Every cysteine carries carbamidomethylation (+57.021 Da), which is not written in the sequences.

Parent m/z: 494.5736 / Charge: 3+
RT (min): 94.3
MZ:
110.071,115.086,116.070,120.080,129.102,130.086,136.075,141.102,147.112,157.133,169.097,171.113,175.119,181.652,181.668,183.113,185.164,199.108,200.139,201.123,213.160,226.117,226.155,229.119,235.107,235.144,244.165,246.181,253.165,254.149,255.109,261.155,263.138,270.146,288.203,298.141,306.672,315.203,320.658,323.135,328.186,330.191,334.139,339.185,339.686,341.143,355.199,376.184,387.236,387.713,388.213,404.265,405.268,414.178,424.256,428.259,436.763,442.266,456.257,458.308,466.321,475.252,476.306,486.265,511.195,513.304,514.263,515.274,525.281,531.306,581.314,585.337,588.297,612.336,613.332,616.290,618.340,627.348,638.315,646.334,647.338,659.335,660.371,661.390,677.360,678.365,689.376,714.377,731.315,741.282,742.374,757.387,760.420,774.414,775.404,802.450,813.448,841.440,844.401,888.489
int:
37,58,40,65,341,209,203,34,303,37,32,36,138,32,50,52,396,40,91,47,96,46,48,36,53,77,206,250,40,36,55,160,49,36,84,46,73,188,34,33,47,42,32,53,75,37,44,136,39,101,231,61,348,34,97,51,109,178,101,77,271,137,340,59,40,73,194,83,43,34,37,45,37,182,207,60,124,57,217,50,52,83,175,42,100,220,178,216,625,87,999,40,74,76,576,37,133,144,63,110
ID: LRGECDIYVDNK
ID confidence: confident, 99%
Mods: only the fixed ones
Molecular formula: C62H100N18O22S
Mass error: +0.6 ppm
Bond coverage: 8 of 11
From protein: Uncharacterized protein Rv2927c (Rv2927c, P9WL15)
Fragment ions: {"731.315": "b_6", "129.102": "y_1-18", "147.112": "y_1", "638.315": "y_5", "130.086": "y_1-17", "136.075": "Y immonium", "261.155": "y_2", "475.252": "y_4", "376.184": "y_3", "456.257": "b_4", "844.401": "b_7", "616.290": "b_5", "428.259": "a_4", "253.165": "b_2-17", "588.297": "a_5"}
Probably mixed in: VLDFAPTPK [z=2] - b_2 213.160, y_2 244.165, b_3 328.186, y_4 442.266, y_5 513.304, y_6 660.371, y_7 775.404, y_8 888.489

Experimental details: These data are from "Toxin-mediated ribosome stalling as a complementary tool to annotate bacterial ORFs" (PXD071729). Species sampled: Mycobacterium tuberculosis H37Rv. Proteins were cut into peptides with trypsin. The measurements were made on Orbitrap Eclipse.